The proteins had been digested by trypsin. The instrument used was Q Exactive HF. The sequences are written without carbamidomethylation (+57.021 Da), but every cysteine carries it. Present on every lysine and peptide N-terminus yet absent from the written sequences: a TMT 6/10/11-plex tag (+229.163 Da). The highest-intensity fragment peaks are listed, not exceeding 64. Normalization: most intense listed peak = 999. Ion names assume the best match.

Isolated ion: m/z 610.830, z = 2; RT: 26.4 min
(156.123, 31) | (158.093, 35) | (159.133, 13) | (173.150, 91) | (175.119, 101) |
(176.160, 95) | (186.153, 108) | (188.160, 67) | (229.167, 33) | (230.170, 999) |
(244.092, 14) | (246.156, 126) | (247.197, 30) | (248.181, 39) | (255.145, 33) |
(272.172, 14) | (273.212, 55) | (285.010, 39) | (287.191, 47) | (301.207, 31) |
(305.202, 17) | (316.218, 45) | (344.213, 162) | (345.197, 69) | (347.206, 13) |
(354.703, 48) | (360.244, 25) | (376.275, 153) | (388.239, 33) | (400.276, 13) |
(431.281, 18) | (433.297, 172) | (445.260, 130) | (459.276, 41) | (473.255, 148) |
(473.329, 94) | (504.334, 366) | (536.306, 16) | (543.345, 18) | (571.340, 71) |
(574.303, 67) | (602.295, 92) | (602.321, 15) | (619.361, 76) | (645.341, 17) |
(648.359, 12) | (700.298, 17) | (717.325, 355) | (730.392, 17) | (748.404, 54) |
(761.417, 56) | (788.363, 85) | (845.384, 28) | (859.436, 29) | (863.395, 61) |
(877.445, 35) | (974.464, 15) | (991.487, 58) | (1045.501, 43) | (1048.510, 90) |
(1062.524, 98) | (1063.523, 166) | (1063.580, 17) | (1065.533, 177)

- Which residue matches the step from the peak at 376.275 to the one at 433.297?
  With a residue mass of 57.021, glycine (G) matches the gap of 57.022.

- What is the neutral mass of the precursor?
  M = (m/z − 1.00728) × 2 = 1219.645 Da.

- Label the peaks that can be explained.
  y1 +K at 376.275, y2 +G at 433.297, y3 +A at 504.334, y4 +D at 619.361, y5 +E at 748.404, y6 +E at 877.445, b1 +N at 344.213, b2 +E at 473.255, b3 +E at 602.295, b4 +D at 717.325, b5 +A at 788.363, b6 +G at 845.384, y5-18 at 730.392, y6-18 at 859.436, b4-17 at 700.298, a1 at 316.218, a2 at 445.260, a3 at 574.303, precursor-17^2 at 602.321, int DAG at 244.092, tag ion at 230.170

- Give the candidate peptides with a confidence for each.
  NEEDAGK (99%)

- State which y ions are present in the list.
  y1, y2, y3, y4, y5 and y6.

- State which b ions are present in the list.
  b1, b2, b3, b4, b5 and b6.